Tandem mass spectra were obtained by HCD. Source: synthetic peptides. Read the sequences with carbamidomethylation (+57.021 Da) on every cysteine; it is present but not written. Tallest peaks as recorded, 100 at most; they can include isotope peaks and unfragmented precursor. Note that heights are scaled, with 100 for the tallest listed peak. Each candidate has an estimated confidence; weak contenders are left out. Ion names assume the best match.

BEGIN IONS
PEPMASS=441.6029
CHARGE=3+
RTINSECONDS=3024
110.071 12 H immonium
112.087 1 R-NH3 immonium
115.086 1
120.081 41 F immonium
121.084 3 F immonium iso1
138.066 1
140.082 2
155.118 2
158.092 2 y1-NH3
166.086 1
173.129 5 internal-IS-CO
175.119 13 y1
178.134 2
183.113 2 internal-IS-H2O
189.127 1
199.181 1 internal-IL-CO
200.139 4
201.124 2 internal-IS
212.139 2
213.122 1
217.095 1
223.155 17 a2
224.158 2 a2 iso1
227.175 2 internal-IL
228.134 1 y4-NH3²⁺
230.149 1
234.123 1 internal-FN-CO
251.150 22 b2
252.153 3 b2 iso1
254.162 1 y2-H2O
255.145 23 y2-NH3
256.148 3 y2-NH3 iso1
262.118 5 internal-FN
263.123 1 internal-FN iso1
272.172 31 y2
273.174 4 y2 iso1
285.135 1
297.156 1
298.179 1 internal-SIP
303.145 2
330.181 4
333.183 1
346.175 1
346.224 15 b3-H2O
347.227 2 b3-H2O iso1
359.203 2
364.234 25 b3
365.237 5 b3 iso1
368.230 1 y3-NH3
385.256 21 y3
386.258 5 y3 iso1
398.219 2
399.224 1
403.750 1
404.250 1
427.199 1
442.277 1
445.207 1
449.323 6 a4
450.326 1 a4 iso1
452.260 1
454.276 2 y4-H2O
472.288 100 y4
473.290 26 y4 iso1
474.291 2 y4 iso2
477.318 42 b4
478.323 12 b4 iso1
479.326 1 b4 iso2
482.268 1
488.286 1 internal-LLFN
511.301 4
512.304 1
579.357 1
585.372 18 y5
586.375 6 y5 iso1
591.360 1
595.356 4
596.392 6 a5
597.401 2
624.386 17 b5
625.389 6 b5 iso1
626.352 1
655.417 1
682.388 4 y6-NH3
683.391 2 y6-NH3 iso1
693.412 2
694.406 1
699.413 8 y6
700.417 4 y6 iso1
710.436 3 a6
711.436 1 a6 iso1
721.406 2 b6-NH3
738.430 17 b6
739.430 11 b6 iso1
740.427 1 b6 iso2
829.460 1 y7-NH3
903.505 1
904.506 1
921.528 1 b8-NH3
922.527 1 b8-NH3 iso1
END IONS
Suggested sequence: HILLFNISIPR
How sure: 99%
Calculated monoisotopic mass: 1321.7870 Da
Precursor error: -0.1 ppm
Share of listed intensity explained: 91%
Measured neutral mass: 1321.787 Da